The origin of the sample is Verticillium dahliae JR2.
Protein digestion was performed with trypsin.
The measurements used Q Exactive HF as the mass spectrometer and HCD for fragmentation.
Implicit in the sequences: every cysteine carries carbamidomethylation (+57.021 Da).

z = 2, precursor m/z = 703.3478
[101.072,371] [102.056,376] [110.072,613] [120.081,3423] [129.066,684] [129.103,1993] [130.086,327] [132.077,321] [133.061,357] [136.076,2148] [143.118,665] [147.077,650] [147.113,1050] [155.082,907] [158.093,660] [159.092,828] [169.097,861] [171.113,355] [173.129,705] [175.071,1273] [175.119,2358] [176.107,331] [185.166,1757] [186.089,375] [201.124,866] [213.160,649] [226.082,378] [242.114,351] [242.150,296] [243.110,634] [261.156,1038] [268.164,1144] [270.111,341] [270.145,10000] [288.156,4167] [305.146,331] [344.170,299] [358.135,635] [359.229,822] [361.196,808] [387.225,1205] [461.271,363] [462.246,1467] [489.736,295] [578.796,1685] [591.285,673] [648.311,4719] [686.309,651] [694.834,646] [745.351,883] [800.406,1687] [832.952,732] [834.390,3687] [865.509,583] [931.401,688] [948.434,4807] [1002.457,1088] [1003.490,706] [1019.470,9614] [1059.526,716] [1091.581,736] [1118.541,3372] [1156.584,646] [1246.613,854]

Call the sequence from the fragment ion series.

Precursor neutral mass is 1404.681 Da (m/z 703.3478, charge state 2+).

y-ion ladder, read starting at the C-terminus, from H2O plus a proton (19.018):
y1 175.119: +156.101 = R
y2 361.196: +186.077 = W
y3 462.246: +101.050 = T
y4 591.285: +129.039 = E
y5 648.311: +57.026 = G
y6 834.390: +186.079 = W
y7 948.434: +114.044 = N
y8 1019.470: +71.036 = A
y9 1118.541: +99.071 = V
The gap from the last y ion to the whole peptide (MH+) is 287.15, which corresponds to a gap that may be M + R (this step gives no order)

Starting from a proton (1.007), the b series reads from the N-terminus:
b2 175.071: +174.064 = a mass that would fit S + S
b3 288.156: +113.085 = L/I
b4 387.225: +99.069 = V

These steps get as far as (174.064 Da)LVANWGETWR, leaving the gaps open. L = Leu or Ile.

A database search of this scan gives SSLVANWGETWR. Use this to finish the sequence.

174.064 Da is SS, whose residues add up to 174.064.
Peptide mass: 1404.679 Da (calculated).

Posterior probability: 99%
Identified fragments: 102.056 E immonium; 143.118 internal VA-CO; 147.077 a2; 158.093 y1-NH3; 159.092 W immonium; 171.113 internal VA; 173.129 internal SL-CO; 175.071 b2; 175.119 y1; 185.166 internal LV-CO; 186.089 internal AN; 201.124 internal SL; 213.160 internal LV; 270.145 b3-H2O; 288.156 b3; 344.170 y2-NH3; 359.229 a4; 361.196 y2; 387.225 b4; 462.246 y3; 591.285 y4; 648.311 y5; 694.834 prec-NH3 2+; 834.390 y6; 931.401 y7-NH3; 948.434 y7; 1019.470 y8; 1118.541 y9